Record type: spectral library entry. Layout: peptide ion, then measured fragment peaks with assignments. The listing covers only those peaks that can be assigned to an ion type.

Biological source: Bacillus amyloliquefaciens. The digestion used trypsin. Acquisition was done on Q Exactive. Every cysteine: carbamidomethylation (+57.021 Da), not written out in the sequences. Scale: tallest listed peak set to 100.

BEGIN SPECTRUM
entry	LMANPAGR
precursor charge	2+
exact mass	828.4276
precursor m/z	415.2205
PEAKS
mz[585.310] = 100 [y6]
mz[400.231] = 53 [y4]
mz[217.137] = 49 [a2]
mz[175.119] = 28 [y1]
mz[716.350] = 27 [y7]
mz[514.273] = 21 [y5]
mz[245.132] = 20 [b2]
mz[383.203] = 19 [y4-NH3]
mz[104.053] = 17 [imm. M]
mz[158.092] = 8 [y1-NH3]
mz[232.141] = 8 [y2]
mz[497.245] = 7 [y5-NH3]
mz[200.620] = 5 [y4 2+]
mz[186.088] = 3 [int(AN)]
mz[112.087] = 3 [imm. R-NH3]
mz[354.176] = 3 [int(ANPA)]
mz[169.097] = 3 [int(PA)]
mz[157.108] = 3 [y1-H2O]
mz[303.177] = 3 [y3]
mz[226.118] = 3 [int(PAG)]
END SPECTRUM
Confidence: 0.99

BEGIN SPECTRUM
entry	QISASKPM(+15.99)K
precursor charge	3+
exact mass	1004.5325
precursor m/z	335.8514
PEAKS
mz[129.102] = 100 [y1-H2O]
mz[391.201] = 66 [y3]
mz[327.203] = 35 [y3-CH4SO]
mz[606.328] = 22 [y5]
mz[147.113] = 14 [y1]
mz[542.329] = 14 [y5-CH4SO]
mz[311.171] = 13 [b3-H2O]
mz[214.155] = 13 [a2]
mz[382.702] = 12 [y7 2+]
mz[130.087] = 11 [y1-NH3]
mz[339.187] = 11 [y6 2+]
mz[294.147] = 11 [y2]
mz[382.210] = 10 [b4-H2O]
mz[224.139] = 10 [b2-H2O]
mz[230.150] = 8 [y2-CH4SO]
mz[303.668] = 7 [y5 2+]
mz[350.705] = 7 [y7-CH4SO 2+]
mz[677.364] = 6 [y6]
mz[519.297] = 6 [y4]
mz[225.123] = 6 [b2-NH3]
mz[330.180] = 5 [prec-NH3 3+]
mz[373.190] = 5 [y3-H2O]
mz[101.071] = 5 [a1]
mz[164.105] = 5 [y3-CH4SO 2+]
mz[455.301] = 4 [y4-CH4SO]
mz[329.849] = 4 [prec-H2O 3+]
mz[469.241] = 4 [b5-H2O]
mz[196.105] = 4 [y3 2+]
mz[271.668] = 4 [y5-CH4SO 2+]
mz[588.317] = 4 [y5-H2O]
mz[613.366] = 4 [y6-CH4SO]
mz[307.188] = 4 [y6-CH4SO 2+]
mz[373.696] = 4 [y7-H2O 2+]
END SPECTRUM
Confidence: 0.99

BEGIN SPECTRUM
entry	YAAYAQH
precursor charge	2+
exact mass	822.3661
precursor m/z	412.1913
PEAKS
mz[136.076] = 100 [imm. Y]
mz[207.113] = 39 [a2]
mz[156.077] = 33 [y1]
mz[235.108] = 22 [b2]
mz[110.072] = 19 [imm. H]
mz[267.109] = 10 [y2-NH3]
mz[306.146] = 8 [b3]
mz[101.072] = 8 [imm. Q]
mz[355.172] = 7 [y3]
mz[589.274] = 7 [y5]
mz[518.236] = 5 [y4]
mz[266.125] = 5 [y2-H2O]
mz[284.136] = 4 [y2]
mz[200.103] = 3 [int(AQ)]
mz[377.183] = 3 [int(AAYA)]
mz[338.145] = 2 [y3-NH3]
mz[363.167] = 2 [int(YAQ)]
mz[572.250] = 1 [y5-NH3]
mz[337.162] = 1 [y3-H2O]
END SPECTRUM
Confidence: 0.99